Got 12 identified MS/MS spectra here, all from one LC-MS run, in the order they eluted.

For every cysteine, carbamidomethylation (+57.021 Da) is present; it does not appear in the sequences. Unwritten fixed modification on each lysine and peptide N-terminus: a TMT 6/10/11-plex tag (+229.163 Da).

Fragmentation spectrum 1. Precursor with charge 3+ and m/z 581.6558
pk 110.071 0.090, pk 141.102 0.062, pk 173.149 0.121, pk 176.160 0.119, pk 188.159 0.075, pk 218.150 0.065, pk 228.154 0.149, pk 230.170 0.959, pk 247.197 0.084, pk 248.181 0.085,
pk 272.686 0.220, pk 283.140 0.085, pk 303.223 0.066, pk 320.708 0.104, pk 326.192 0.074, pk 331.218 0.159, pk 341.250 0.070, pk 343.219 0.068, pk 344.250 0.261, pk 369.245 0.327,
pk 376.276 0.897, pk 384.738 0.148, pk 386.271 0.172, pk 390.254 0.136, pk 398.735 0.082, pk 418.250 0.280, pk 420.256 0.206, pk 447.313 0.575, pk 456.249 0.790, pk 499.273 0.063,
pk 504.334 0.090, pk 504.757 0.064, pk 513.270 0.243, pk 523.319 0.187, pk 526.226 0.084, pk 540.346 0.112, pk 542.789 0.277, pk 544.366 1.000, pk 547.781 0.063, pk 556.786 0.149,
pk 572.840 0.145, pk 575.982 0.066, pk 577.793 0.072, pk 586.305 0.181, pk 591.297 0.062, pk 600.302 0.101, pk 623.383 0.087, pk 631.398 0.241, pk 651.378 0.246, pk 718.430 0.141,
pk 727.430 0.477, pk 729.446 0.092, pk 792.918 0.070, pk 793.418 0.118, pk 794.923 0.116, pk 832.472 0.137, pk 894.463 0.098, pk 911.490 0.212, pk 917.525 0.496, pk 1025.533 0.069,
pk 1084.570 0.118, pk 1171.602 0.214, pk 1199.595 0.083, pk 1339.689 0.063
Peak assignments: 376.276 is y1 +K; 447.313 is y2 +A; 544.366 is y3 +P; 272.686 is y3²⁺; 631.398 is y4 +S; 718.430 is y5 +S; 832.472 is y6 +N; 386.271 is b1 +R; 540.346 is b3 +PG; 398.735 is b5²⁺ +QQ; 911.490 is b6 +D; 456.249 is b6²⁺; 1025.533 is b7 +N; 513.270 is b7²⁺; 556.786 is b8²⁺ +S; 1199.595 is b9 +S; 600.302 is b9²⁺; 1339.689 is y11-H2O; 523.319 is b3-NH3; 651.378 is b4-NH3; 326.192 is b4-NH3²⁺; 894.463 is b6-NH3; 504.757 is b7-NH3²⁺; 547.781 is b8-H2O²⁺; 591.297 is b9-H2O²⁺; 1171.602 is a9; 575.982 is prec-NH3³⁺; 283.140 is internal PGQ; 526.226 is internal PGQQD; 230.170 is intact tag
Ranked matches:
#1 RPGQQDNSSPAK | almost certain
PTMs: only the fixed ones
Calculated monoisotopic mass: 1741.9477 Da
Bond coverage: 9 of 11
Source protein: Serine/threonine-protein kinase WNK2 (Wnk2, Q3UH66)
Stretches of unproven order: P2-G3

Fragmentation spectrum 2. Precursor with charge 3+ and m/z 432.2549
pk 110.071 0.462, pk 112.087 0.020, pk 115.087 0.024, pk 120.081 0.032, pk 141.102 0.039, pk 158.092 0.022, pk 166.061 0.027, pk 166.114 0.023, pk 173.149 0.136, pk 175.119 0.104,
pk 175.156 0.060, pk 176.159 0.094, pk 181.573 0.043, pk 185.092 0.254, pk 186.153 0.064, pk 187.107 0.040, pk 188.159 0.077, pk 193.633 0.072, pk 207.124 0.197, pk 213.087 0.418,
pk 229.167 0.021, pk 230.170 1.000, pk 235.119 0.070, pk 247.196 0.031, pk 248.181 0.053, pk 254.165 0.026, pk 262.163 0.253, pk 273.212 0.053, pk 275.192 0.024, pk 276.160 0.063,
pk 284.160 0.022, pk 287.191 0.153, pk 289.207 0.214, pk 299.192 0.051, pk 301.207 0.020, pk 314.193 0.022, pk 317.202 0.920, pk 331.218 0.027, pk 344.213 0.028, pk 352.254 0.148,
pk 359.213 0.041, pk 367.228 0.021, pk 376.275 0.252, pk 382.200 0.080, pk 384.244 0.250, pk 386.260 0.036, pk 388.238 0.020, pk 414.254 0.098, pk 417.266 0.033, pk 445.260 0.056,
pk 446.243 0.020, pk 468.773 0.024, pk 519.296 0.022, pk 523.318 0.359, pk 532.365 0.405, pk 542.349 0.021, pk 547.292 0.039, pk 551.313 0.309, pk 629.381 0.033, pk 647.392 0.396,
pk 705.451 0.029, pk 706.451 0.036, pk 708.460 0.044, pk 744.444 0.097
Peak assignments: 376.275 is y1 +K; 532.365 is y3 +VG; 647.392 is y4 +D; 744.444 is y5 +P; 317.202 is b1 +S; 414.254 is b2 +P; 551.313 is b3 +H; 276.160 is b3²⁺; 382.200 is b5²⁺ +PD; 629.381 is y4-H2O; 289.207 is a1; 386.260 is a2; 523.318 is a3; 185.092 is internal PD-CO; 207.124 is internal PH-CO; 213.087 is internal PD; 235.119 is internal PH; 110.071 is Imm-H; 230.170 is intact tag
Ranked matches:
#1 SPHPDVGK | almost certain
PTMs: only the fixed ones
Calculated monoisotopic mass: 1293.7447 Da
Bond coverage: 6 of 7
Source protein: Rap1 GTPase-activating protein 1 (Rap1gap, A2ALS5)
Stretches of unproven order: V6-G7

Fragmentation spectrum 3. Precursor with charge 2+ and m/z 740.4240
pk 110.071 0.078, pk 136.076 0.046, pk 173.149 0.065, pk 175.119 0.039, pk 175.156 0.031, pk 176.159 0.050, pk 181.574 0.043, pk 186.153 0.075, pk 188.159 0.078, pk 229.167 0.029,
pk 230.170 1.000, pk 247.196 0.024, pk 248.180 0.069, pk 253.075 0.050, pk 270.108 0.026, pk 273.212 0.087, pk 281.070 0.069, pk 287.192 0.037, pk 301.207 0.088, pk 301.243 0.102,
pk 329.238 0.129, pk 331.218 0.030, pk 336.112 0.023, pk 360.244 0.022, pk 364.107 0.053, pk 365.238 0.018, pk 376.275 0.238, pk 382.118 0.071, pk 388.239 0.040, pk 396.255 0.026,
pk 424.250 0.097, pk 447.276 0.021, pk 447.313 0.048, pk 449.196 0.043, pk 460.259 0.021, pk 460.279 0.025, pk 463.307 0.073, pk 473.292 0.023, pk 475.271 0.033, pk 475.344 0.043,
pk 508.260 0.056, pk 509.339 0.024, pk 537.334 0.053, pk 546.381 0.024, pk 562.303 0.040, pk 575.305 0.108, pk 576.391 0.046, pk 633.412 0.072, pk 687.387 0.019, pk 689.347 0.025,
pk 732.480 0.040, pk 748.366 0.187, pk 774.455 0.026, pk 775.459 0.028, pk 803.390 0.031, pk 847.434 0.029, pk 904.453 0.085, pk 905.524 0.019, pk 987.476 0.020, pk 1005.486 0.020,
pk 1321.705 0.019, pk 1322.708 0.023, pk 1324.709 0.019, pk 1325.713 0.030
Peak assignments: 376.275 is y1 +K; 463.307 is y2 +S; 576.391 is y3 +I; 633.412 is y4 +G; 732.480 is y5 +V; 301.207 is b1 +A; 388.239 is b2 +S; 475.271 is b3 +S; 562.303 is b4 +S; 748.366 is b6 +AD; 847.434 is b7 +V; 904.453 is b8 +G; 273.212 is a1; 360.244 is a2; 447.276 is a3; 230.170 is intact tag
Ranked matches:
#1 ASSSADVGISK | almost certain
PTMs: only the fixed ones
Calculated monoisotopic mass: 1478.8346 Da
Bond coverage: 9 of 10
Source protein: Erbin (Erbin, Q80TH2)
Stretches of unproven order: A5-D6
Probable second peptide in the scan: VMDNNTTVK [z=2] - 460.279 is b2; 475.344 is y2; 575.305 is b3; 689.347 is b4; 803.390 is b5; 905.524 is y6; 1005.486 is b7

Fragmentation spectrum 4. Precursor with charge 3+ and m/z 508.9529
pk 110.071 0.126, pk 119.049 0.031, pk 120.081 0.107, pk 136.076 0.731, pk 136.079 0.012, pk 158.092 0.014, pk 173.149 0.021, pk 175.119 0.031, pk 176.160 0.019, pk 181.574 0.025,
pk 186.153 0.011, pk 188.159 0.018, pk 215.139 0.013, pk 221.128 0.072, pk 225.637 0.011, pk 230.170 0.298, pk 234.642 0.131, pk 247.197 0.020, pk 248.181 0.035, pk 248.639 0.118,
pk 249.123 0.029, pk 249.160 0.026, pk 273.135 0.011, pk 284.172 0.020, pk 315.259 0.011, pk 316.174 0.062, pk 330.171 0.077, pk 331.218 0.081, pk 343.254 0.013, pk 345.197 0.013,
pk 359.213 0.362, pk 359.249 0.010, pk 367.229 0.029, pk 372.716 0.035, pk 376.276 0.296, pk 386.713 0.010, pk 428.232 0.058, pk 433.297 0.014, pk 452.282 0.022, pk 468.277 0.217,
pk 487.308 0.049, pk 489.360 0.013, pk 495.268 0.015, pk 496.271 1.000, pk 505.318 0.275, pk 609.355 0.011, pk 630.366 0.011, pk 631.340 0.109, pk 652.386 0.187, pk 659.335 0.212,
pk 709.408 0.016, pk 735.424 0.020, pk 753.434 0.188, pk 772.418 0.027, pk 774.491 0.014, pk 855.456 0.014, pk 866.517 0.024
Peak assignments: 376.276 is y1 +K; 505.318 is y2 +E; 652.386 is y3 +F; 753.434 is y4 +T; 866.517 is y5 +L; 359.213 is b1 +E; 496.271 is b2 +H; 248.639 is b2²⁺; 659.335 is b3 +Y; 330.171 is b3²⁺; 772.418 is b4 +L; 386.713 is b4²⁺; 359.249 is y1-NH3; 487.308 is y2-H2O; 735.424 is y4-H2O; 855.456 is b5-H2O; 428.232 is b5-H2O²⁺; 331.218 is a1; 468.277 is a2; 631.340 is a3; 215.139 is internal LT; 221.128 is internal TF-CO; 249.123 is internal TF; 110.071 is Imm-H; 120.081 is Imm-F; 136.076 is Imm-Y; 230.170 is intact tag
Ranked matches:
#1 EHYLTFEK | almost certain
PTMs: only the fixed ones
Calculated monoisotopic mass: 1523.8390 Da
Bond coverage: 7 of 7
Source protein: PH and SEC7 domain-containing protein 2 (Psd2, Q6P1I6)
Stretches of unproven order: none

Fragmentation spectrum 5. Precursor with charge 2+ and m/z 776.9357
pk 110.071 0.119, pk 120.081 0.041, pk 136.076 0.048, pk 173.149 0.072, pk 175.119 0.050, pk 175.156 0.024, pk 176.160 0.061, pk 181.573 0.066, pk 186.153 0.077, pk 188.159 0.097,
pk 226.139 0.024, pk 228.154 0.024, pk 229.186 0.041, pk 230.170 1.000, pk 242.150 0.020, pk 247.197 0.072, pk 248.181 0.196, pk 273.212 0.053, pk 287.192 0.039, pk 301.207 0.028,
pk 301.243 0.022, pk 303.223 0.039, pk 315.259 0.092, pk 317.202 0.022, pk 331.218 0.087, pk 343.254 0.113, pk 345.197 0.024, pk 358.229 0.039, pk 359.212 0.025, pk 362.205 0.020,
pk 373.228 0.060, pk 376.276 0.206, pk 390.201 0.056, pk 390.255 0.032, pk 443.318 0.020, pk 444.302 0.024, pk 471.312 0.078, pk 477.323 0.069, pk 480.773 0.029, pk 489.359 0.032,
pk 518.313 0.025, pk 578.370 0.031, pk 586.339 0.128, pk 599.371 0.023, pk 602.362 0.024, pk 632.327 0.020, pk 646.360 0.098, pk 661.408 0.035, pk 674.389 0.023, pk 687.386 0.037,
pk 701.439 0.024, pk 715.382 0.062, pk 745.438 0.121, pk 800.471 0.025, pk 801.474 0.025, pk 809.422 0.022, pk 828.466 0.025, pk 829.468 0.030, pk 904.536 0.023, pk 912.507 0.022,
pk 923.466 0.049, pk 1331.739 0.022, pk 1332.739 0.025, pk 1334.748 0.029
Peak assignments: 376.276 is y1 +K; 477.323 is y2 +T; 578.370 is y3 +T; 343.254 is b1 +L; 471.312 is b2 +Q; 586.339 is b3 +D; 715.382 is b4 +E; 828.466 is b5 +L; 661.408 is y4-CH4SO; 315.259 is a1; 443.318 is a2; 687.386 is a4; 800.471 is a5; 230.170 is intact tag; 801.474 is a5 13C
Ranked matches:
#1 LQDELM[Oxidation]TTK | almost certain
PTMs: oxidation on M6
Calculated monoisotopic mass: 1551.8584 Da
Bond coverage: 8 of 8
Source protein: Protein phosphatase 1 regulatory subunit 21 (Ppp1r21, Q3TDD9)
Stretches of unproven order: none

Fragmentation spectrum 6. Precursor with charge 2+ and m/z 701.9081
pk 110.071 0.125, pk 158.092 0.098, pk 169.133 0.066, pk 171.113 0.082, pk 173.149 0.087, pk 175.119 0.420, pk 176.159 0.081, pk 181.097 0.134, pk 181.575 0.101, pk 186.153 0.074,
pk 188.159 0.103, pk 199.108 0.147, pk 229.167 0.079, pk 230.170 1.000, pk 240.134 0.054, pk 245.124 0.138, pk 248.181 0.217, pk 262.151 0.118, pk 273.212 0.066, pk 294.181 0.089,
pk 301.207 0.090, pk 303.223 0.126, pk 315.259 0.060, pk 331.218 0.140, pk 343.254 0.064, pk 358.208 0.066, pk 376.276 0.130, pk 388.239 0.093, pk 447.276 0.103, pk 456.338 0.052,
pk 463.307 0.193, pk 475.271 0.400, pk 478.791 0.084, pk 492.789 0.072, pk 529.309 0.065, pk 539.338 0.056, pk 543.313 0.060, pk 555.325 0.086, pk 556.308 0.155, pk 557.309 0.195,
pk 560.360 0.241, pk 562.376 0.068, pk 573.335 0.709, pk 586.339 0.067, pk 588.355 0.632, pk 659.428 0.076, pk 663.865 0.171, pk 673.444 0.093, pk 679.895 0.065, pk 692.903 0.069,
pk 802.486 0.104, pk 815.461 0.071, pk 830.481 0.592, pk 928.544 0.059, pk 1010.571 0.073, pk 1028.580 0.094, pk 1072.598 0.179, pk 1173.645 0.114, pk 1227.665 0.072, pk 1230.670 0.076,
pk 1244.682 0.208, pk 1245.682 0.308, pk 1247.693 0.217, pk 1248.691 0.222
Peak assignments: 175.119 is y1 +R; 262.151 is y2 +S; 573.335 is y5 +PTI; 815.461 is y7 +IE; 928.544 is y8 +L; 1072.598 is y10 +GS; 331.218 is b1 +T; 388.239 is b2 +G; 475.271 is b3 +S; 588.355 is b4 +L; 830.481 is b6 +IE; 1028.580 is b8 +PT; 158.092 is y1-NH3; 245.124 is y2-NH3; 358.208 is y3-NH3; 555.325 is y5-H2O; 556.308 is y5-NH3; 1010.571 is b8-H2O; 303.223 is a1; 447.276 is a3; 560.360 is a4; 802.486 is a6; 692.903 is prec-H2O²⁺; 171.113 is internal PT-CO; 181.097 is internal PT-H2O; 199.108 is internal PT; 230.170 is intact tag
Ranked matches:
#1 TGSLIEPTISR | almost certain
PTMs: only the fixed ones
Calculated monoisotopic mass: 1401.8030 Da
Bond coverage: 8 of 10
Source protein: Liprin-alpha-2 (Ppfia2, Q8BSS9)
Stretches of unproven order: I5-E6, P7-T8

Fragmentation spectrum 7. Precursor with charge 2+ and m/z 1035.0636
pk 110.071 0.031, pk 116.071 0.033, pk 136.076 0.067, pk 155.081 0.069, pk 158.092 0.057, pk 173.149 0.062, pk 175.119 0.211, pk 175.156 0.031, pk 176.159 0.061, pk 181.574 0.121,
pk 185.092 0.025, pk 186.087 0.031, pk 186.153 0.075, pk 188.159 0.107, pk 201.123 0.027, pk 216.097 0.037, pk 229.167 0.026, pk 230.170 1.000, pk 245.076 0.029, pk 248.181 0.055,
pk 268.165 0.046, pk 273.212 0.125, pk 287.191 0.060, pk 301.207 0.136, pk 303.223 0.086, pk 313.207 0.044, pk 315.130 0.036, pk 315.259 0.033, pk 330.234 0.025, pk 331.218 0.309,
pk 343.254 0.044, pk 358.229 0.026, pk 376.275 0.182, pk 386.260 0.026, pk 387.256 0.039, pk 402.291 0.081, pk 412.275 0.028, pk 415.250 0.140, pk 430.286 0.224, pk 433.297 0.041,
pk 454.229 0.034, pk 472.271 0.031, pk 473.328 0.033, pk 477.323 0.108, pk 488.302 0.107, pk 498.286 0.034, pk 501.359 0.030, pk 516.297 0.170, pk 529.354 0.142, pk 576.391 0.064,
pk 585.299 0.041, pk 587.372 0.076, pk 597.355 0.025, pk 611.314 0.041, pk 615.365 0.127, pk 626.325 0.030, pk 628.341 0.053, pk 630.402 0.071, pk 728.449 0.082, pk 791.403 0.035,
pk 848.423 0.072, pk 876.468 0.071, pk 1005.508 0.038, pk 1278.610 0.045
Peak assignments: 376.275 is y1 +K; 477.323 is y2 +T; 576.391 is y3 +V; 331.218 is b1 +T; 430.286 is b2 +V; 529.354 is b3 +V; 630.402 is b4 +T; 876.468 is b6 +MD; 1005.508 is b7 +E; 412.275 is b2-H2O; 303.223 is a1; 402.291 is a2; 501.359 is a3; 230.170 is intact tag
Ranked matches:
#1 TVVTMDESTSNVVTK | almost certain
PTMs: only the fixed ones
Calculated monoisotopic mass: 2068.1128 Da
Bond coverage: 9 of 14
Source protein: Protein piccolo (Pclo, Q9QYX7)
Stretches of unproven order: M5-D6, S8-V12

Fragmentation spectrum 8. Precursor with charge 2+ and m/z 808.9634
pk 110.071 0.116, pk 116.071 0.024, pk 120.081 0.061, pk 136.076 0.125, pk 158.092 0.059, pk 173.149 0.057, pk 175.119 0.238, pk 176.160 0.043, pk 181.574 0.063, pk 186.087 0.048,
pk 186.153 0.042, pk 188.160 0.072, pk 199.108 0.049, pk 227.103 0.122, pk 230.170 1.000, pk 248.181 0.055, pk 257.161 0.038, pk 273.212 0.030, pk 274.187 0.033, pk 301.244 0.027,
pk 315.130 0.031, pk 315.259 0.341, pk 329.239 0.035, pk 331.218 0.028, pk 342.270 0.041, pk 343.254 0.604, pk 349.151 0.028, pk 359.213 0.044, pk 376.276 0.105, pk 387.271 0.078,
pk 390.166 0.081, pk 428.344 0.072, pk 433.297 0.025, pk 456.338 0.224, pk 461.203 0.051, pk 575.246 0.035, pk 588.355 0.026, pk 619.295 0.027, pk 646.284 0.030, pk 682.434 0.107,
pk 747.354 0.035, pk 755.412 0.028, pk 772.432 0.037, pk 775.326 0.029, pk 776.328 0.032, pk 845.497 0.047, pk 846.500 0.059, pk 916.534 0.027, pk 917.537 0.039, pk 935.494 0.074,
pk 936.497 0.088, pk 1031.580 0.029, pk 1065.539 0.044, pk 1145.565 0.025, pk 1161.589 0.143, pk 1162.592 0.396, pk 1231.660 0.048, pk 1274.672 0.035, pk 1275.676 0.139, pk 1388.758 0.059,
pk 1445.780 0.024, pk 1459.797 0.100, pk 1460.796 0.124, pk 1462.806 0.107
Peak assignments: 175.119 is y1 +R; 274.187 is y2 +V; 387.271 is y3 +I; 772.432 is y7; 935.494 is y8 +Y; 1161.589 is y10 +PE; 1274.672 is y11 +L; 343.254 is b1 +L; 456.338 is b2 +L; 682.434 is b4 +PE; 845.497 is b5 +Y; 916.534 is b6 +A; 158.092 is y1-NH3; 257.161 is y2-NH3; 315.259 is a1; 428.344 is a2; 315.130 is internal NAE; 349.151 is internal YAN; 390.166 is internal PEY; 461.203 is internal PEYA; 575.246 is internal PEYAN; 646.284 is internal PEYANA; 136.076 is Imm-Y; 230.170 is intact tag
Ranked matches:
#1 LLPEYANAEIVR | almost certain
PTMs: only the fixed ones
Calculated monoisotopic mass: 1615.9136 Da
Bond coverage: 8 of 11
Source protein: MYG1 exonuclease (Myg1, Q9JK81)
Stretches of unproven order: P3-E4, N7-E9

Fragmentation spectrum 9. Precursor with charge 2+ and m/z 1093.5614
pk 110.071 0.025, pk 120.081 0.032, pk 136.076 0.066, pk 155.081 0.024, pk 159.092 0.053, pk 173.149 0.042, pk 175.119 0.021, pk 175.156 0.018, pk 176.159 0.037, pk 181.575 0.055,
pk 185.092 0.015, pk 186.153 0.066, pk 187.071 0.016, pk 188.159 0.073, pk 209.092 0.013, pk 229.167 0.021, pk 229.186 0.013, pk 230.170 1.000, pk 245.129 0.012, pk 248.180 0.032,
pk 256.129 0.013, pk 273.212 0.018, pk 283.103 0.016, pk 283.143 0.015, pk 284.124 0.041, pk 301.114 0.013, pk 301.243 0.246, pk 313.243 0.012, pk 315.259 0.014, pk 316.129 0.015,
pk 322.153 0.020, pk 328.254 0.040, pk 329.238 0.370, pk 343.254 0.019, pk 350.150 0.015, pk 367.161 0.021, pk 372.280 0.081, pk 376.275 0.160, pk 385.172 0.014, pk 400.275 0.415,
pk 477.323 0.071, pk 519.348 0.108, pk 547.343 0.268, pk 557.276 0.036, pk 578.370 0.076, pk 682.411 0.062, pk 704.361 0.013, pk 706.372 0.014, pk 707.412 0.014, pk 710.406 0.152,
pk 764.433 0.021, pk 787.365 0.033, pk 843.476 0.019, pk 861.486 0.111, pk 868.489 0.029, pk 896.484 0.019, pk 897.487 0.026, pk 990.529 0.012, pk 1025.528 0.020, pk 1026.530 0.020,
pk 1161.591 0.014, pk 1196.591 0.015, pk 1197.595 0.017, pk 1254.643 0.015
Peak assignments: 376.275 is y1 +K; 477.323 is y2 +T; 578.370 is y3 +T; 707.412 is y4 +E; 764.433 is y5 +G; 861.486 is y6 +P; 990.529 is y7 +E; 1161.591 is y9 +GN; 329.238 is b1 +V; 400.275 is b2 +A; 547.343 is b3 +F; 710.406 is b4 +Y; 896.484 is b5 +W; 1025.528 is b6 +E; 1196.591 is b8 +GN; 843.476 is y6-H2O; 301.243 is a1; 372.280 is a2; 519.348 is a3; 682.411 is a4; 868.489 is a5; 155.081 is internal PG; 187.071 is internal EG; 283.103 is internal EGN-H2O; 284.124 is internal EPG; 301.114 is internal EGN; 316.129 is internal WE; 322.153 is internal YW-CO; 350.150 is internal YW; 385.172 is internal PGET; 120.081 is Imm-F; 136.076 is Imm-Y; 159.092 is Imm-W; 230.170 is intact tag; 1026.530 is b6 13C; 1197.595 is b8 13C
Ranked matches:
#1 VAFYWEGNEPGETTK | almost certain
PTMs: only the fixed ones
Calculated monoisotopic mass: 2185.1097 Da
Bond coverage: 13 of 14
Stretches of unproven order: G7-N8

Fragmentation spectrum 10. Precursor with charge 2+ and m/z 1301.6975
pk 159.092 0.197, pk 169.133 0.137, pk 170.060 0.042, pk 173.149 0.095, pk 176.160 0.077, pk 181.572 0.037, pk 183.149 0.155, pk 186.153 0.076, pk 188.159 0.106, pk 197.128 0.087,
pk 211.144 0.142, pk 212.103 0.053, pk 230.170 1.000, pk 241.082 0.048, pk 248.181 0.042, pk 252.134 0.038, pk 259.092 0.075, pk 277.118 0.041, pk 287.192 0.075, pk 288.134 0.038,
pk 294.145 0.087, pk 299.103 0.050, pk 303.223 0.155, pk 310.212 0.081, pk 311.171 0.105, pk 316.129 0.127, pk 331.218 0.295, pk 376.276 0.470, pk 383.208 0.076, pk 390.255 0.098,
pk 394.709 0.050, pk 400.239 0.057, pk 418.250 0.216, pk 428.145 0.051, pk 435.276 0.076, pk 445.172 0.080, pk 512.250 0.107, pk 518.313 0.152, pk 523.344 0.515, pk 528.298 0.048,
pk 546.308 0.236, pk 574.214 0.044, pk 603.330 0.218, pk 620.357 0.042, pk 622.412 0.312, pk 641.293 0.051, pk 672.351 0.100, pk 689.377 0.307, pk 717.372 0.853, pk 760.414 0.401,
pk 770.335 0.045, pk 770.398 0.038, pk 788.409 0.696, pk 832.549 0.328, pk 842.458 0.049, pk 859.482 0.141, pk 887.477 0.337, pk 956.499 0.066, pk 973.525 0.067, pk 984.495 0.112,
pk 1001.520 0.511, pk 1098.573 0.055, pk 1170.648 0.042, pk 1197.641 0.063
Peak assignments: 376.276 is y1 +K; 523.344 is y2 +F; 622.412 is y3 +V; 832.549 is y5 +PI; 331.218 is b1 +T; 418.250 is b2 +S; 546.308 is b3 +Q; 603.330 is b4 +G; 717.372 is b5 +N; 788.409 is b6 +A; 887.477 is b7 +V; 1001.520 is b8 +N; 1098.573 is b9 +P; 1197.641 is b10 +V; 400.239 is b2-H2O; 528.298 is b3-H2O; 770.398 is b6-H2O; 984.495 is b8-NH3; 303.223 is a1; 390.255 is a2; 518.313 is a3; 689.377 is a5; 760.414 is a6; 859.482 is a7; 973.525 is a8; 169.133 is internal PV-CO; 183.149 is internal PI-CO; 197.128 is internal PV; 211.144 is internal PI; 212.103 is internal NP; 241.082 is internal EE-H2O; 259.092 is internal EE; 288.134 is internal WE-CO; 310.212 is internal PIV; 311.171 is internal VNP; 316.129 is internal WE; 383.208 is internal PVW; 445.172 is internal WEE; 512.250 is internal PVWE; 574.214 is internal WEEE; 641.293 is internal PVWEE; 770.335 is internal PVWEEE; 159.092 is Imm-W; 230.170 is intact tag
Ranked matches:
#1 TSQGNAVNPVWEEEPIVFK | almost certain
PTMs: only the fixed ones
Calculated monoisotopic mass: 2601.3844 Da
Bond coverage: 14 of 18
Stretches of unproven order: W11-E14, P15-I16

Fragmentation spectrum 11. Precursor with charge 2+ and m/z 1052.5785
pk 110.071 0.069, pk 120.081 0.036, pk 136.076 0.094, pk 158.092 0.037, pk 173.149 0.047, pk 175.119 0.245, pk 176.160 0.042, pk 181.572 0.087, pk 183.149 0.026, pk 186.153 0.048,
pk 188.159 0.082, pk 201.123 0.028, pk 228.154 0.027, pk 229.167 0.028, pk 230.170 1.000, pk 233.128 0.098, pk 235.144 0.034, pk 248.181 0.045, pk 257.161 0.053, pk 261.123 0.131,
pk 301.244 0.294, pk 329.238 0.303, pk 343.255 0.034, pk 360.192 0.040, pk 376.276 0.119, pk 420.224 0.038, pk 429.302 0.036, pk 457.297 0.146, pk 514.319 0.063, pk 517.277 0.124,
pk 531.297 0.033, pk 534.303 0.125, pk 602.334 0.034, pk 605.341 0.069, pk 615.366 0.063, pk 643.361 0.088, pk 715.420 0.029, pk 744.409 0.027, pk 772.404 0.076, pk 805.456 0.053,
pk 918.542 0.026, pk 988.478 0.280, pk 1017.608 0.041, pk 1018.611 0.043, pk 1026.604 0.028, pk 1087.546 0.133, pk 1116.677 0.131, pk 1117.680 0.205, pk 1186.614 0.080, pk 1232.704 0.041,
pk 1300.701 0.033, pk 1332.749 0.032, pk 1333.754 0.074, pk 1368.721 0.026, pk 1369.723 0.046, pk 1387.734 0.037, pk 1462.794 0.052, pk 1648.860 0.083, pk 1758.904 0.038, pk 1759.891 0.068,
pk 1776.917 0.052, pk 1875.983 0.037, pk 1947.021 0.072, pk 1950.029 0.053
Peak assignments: 175.119 is y1 +R; 534.303 is y4 +PYV; 605.341 is y5 +A; 805.456 is y7 +SL; 918.542 is y8 +L; 1017.608 is y9 +V; 1116.677 is y10 +V; 1332.749 is y12 +TD; 329.238 is b1 +V; 457.297 is b2 +Q; 514.319 is b3 +G; 643.361 is b4 +E; 772.404 is b5 +E; 988.478 is b7 +TD; 1087.546 is b8 +V; 1186.614 is b9 +V; 158.092 is y1-NH3; 257.161 is y2-NH3; 420.224 is y3-NH3; 517.277 is y4-NH3; 1758.904 is y16-NH3; 1368.721 is b11-H2O; 301.244 is a1; 429.302 is a2; 615.366 is a4; 744.409 is a5; 201.123 is internal LS; 233.128 is internal PY-CO; 261.123 is internal PY; 360.192 is internal PYV; 136.076 is Imm-Y; 230.170 is intact tag; 1018.611 is y9 13C
Ranked matches:
#1 VQGEETDVVLSLAPYVR | almost certain
PTMs: only the fixed ones
Calculated monoisotopic mass: 2103.1415 Da
Bond coverage: 12 of 16
Source protein: Neural cell adhesion molecule L1-like protein (Chl1, P70232)
Stretches of unproven order: T6-D7, S11-L12, P14-V16
Probable second peptide in the scan: VSDAISTQYPVVDHEFDAVVVGAGGAGLR [z=3] - 531.297 is b3; 602.334 is b4; 715.420 is b5; 1026.604 is y12

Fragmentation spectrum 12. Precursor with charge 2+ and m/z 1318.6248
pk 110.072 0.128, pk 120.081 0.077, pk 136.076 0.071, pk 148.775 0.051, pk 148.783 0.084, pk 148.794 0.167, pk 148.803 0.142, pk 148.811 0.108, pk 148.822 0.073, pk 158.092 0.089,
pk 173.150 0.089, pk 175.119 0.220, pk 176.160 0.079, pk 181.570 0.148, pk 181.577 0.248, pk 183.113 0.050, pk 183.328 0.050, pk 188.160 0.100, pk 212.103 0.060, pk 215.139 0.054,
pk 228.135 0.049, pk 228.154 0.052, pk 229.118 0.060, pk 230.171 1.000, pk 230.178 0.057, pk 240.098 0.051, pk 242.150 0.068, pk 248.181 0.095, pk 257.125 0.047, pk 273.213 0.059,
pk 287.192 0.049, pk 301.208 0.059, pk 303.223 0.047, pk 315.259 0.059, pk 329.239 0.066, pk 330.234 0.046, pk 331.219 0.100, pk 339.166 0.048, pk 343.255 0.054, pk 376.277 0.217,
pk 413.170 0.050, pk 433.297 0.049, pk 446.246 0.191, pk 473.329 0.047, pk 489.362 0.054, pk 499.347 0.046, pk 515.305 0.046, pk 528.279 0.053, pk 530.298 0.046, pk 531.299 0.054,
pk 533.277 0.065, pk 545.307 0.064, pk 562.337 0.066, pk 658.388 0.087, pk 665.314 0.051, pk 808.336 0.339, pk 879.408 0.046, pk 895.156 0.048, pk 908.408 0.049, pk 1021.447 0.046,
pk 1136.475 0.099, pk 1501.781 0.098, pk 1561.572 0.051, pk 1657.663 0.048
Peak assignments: 175.119 is y1 +R; 545.307 is y4 +LQE; 658.388 is y5 +L; 331.219 is b1 +T; 446.246 is b2 +D; 533.277 is b3 +S; 808.336 is b5 +CD; 1021.447 is b7 +VN; 1136.475 is b8 +D; 158.092 is y1-NH3; 528.279 is y4-NH3; 303.223 is a1; 230.171 is intact tag
Ranked matches:
#1 TDSCDVNDCVQQVVELLQER | highly likely
PTMs: only the fixed ones
Calculated monoisotopic mass: 2635.2421 Da
Bond coverage: 9 of 19
Source protein: Bifunctional 3'-phosphoadenosine 5'-phosphosulfate synthase 1 (Papss1, Q60967)
Stretches of unproven order: C4-D5, V6-N7, C9-E15, L17-E19

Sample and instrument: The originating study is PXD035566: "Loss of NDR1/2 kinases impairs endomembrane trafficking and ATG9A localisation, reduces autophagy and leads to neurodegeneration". The sample originates from Mus musculus. The digestion used trypsin. Mass spectrometer Orbitrap Eclipse, fragmentation HCD.